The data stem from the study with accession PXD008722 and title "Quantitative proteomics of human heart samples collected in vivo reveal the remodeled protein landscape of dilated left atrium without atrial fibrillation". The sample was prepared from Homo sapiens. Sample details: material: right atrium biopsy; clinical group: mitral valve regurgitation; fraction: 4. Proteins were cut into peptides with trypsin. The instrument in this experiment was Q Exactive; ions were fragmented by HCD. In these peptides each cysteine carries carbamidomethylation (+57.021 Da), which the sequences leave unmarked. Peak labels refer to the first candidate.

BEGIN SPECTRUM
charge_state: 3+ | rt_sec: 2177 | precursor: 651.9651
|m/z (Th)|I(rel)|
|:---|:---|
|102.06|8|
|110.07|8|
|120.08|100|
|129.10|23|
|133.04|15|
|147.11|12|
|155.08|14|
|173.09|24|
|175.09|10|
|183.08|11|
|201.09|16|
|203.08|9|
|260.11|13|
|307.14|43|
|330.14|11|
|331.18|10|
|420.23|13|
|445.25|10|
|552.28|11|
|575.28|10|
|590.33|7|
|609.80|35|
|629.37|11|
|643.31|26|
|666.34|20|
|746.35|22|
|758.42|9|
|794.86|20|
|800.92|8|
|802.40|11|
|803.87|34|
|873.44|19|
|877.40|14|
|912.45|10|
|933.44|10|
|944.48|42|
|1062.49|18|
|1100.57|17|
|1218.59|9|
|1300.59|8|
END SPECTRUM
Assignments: 102.06 [a1], 120.08 [immonium F], 129.10 [y1-H2O], 133.04 [immonium C(cam)], 147.11 [y1], 173.09 [a2], 183.08 [b2-H2O], 201.09 [b2], 307.14 [y2], 330.14 [b3-H2O], 420.23 [y3], 552.28 [y9^2], 590.33 [y5], 609.80 [y10^2], 666.34 [y11^2], 746.35 [y12^2], 794.86 [y13-H2O^2], 803.87 [y13^2], 877.40 [y14^2], 1218.59 [y10]
Likeliest peptide: EAFS(fo)CIDQNRDGIICK, probability 90%
PTMs: formylation on S4 | Calculated mass: 1952.8720 Da | Mass error: +0.7 ppm | Explained intensity: 62% | Backbone bonds with an ion: 10 of 15 | Species: Homo sapiens | Residues the ladder does not order: E1-A2, Q8-D11, G12-I13